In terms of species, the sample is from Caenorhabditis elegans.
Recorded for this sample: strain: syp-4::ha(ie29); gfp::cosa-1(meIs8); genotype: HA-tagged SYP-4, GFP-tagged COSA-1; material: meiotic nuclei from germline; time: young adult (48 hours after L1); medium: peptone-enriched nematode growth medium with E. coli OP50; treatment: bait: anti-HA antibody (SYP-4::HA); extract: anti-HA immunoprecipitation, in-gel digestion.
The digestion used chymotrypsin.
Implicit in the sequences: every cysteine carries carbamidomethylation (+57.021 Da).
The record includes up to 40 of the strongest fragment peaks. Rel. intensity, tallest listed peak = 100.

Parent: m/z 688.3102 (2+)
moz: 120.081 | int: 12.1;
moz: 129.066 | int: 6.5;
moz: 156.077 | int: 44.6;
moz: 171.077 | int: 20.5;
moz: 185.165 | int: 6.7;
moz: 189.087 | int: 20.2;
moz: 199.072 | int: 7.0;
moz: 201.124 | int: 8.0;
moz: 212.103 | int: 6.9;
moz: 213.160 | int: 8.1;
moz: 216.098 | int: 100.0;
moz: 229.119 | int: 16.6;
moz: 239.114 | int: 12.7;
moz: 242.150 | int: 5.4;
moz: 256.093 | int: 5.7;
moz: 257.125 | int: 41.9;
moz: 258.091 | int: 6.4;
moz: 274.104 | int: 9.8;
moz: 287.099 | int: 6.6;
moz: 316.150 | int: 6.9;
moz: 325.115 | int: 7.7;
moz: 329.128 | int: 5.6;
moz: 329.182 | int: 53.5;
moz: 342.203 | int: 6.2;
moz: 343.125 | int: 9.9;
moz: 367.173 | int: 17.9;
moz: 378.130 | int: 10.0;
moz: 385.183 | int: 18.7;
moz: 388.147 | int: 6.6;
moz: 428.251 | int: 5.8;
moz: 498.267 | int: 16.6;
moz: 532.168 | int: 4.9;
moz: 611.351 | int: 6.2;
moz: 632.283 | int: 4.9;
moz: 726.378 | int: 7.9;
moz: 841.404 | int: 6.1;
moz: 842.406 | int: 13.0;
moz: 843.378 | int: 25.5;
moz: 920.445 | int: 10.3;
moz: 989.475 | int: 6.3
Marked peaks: 156.08: y1 +H | 257.13: y2 +T | 385.18: y3 +Q | 498.27: y4 +I | 611.35: y5 +L | 726.38: y6 +D | 841.40: y7 +D | 274.10: b3 +TDG | 388.15: b4 +N | 239.11: y2-H2O | 367.17: y3-H2O | 199.07: b2-H2O | 256.09: b3-H2O | 189.09: a2 | 287.10: internal DGN | 342.20: internal DLI | 378.13: internal FDD | 120.08: Imm-F
Interpretation: TDGNFDDLIQTH
Probability: 0.99
Next best: nothing close
Modified residues: none | Formula: C58H86N16O23 | Precursor error: +0.5 ppm | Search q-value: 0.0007 | Organism: Caenorhabditis elegans | Cleavage: one end was not made by the enzyme